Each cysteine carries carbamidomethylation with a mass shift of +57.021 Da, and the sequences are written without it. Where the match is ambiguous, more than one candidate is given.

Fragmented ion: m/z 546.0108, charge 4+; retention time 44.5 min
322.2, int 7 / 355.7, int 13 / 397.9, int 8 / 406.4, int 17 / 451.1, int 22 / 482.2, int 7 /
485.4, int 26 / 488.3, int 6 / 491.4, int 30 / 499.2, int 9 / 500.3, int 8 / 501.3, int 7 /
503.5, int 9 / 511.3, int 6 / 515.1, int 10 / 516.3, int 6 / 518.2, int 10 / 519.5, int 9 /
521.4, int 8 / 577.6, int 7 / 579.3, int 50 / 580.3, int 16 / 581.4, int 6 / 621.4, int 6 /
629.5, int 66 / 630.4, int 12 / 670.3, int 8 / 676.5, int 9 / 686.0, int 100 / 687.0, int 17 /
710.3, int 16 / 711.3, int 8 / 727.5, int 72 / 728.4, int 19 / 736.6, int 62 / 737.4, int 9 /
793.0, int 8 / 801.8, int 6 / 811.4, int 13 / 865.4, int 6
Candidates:
1) VDRPVFHAGDYITMQEM(ox)R, 90%
Elemental formula: C94H145N27O29S2 | Share of listed intensity explained: 69% | Backbone bonds with an ion: 6 of 17 | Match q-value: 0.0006 | Source protein: Trans-sialidase (TCDM_03085, V5DL56) | Residues: 270-287 | Precursor neutral mass: 2180.014 Da | Residues whose order the peaks leave open: V1-Y11, M17-R18
Identified fragments:
322.2 y2
355.7 y5^2
406.4 y6^2
451.1 y3
491.4 b13^3
579.3 y4
580.3 y4+i
629.5 b11^2
686.0 b12^2
710.3 y5
711.3 y5+i
727.5 b13-H2O^2
736.6 b13^2
793.0 b14-H2O^2
801.8 b14^2
811.4 y6

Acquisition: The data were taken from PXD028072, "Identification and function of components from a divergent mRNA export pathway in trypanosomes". Sampled organism(s): Trypanosoma cruzi Dm28c. Conditions of this sample: strain: Dm28c; treatment: pull-down bait TcSub2. The digest was prepared with trypsin. Data acquired on LTQ Orbitrap XL ETD. Low-resolution MS/MS; allow 0.5 m/z on fragment masses.